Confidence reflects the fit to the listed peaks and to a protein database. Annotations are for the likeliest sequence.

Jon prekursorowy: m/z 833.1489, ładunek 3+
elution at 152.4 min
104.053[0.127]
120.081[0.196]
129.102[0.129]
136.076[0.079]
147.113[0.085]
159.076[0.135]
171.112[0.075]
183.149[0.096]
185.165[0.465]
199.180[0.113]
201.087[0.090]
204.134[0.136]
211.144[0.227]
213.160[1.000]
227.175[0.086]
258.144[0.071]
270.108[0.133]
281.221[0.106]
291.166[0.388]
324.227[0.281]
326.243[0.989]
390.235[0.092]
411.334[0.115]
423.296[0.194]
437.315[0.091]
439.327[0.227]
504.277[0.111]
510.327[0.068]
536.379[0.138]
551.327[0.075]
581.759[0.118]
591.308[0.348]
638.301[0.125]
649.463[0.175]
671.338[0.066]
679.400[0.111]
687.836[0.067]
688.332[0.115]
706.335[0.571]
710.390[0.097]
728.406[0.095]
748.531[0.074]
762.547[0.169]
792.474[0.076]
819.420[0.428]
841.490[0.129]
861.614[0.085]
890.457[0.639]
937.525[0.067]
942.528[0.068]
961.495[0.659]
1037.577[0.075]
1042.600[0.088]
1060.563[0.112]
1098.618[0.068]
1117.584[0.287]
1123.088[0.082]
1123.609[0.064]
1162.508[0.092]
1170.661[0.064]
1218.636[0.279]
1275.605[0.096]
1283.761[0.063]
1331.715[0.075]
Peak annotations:
213.160: b2
326.243: b3
961.495: y10
890.457: y9
706.335: y7
185.165: a2
819.420: y8
291.166: y3
591.308: y6
1117.584: y12
324.227: int(ILP)
1218.636: y13
211.144: int(LP)
439.327: b4
423.296: int(VILP)
649.463: b6
762.547: b7
536.379: b5
204.134: y2
159.076: int(TG)
129.102: y1-H2O
104.053: imm. M
688.332: y7-H2O
411.334: a4
199.180: int(IL-CO)
1060.563: y11
504.277: y5
183.149: int(LP-CO)
390.235: y4
437.315: int(ILPL)
227.175: int(IL)
861.614: b8
147.113: y1
1331.715: y14
171.112: int(VA)
258.144: int(TGV)
510.327: int(PLIVS)
Putative IDs:
* LVILPLIVSSMITGVAALDSNVSGK [confident, 99%]
Precursor mass error: +0.5 ppm
Matched intensity: 79%
Bonds covered: 21 of 24
Order not fixed by the main ion series: L1-V2, S9-M11

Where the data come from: Sample from Mus musculus. Sample conditions: genotype: wild type; material: kidney; extract: integral membrane fraction (carbonate-extracted); time: adult. The digesting enzyme was trypsin.